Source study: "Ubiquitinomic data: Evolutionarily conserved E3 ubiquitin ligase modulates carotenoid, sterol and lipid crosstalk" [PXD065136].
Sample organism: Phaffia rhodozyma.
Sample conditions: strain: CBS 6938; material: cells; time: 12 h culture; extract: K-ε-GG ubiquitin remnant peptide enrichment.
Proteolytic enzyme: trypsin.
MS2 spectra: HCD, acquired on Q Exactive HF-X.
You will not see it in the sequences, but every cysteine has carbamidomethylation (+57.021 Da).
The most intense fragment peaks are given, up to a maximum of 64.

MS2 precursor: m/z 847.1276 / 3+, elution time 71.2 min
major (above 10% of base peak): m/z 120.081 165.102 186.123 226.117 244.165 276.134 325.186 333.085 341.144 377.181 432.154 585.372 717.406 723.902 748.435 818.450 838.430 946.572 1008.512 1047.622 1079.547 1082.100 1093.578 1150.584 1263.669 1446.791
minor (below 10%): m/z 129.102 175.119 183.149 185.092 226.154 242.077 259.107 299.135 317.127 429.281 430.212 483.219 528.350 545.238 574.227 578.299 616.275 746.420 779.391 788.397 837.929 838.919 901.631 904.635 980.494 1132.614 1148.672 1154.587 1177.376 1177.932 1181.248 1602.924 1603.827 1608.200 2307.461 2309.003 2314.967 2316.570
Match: FQTPQVHAALPSNTTVVYGVGKPK
Match confidence: confident, 99%
Alternatives: none found
Mass error: +0.6 ppm
Matched intensity: 40%
Bond coverage: 12 of 23
Source protein: Nascent polypeptide-associated complex subunit beta (A0A0F7SK58)
Precursor neutral mass: 2538.361 Da
Interpreted peaks:
* 244.17 = y2
* 429.28 = y4
* 528.35 = y5
* 585.37 = y6
* 748.44 = y7
* 946.57 = y9
* 1047.62 = y10
* 1148.67 = y11
* 1446.79 = y14
* 723.90 = y14^2+
* 1082.10 = y21^2+
* 1132.61 = y22^2+
* 276.13 = b2
* 377.18 = b3
* 980.49 = b9
* 1093.58 = b10
* 129.10 = y1-H2O
* 226.15 = y2-H2O
* 259.11 = b2-NH3
* 788.40 = b15-H2O^2+
* 837.93 = b16-H2O^2+
* 299.14 = internal-PSN
* 325.19 = internal-PQV
* 120.08 = immonium F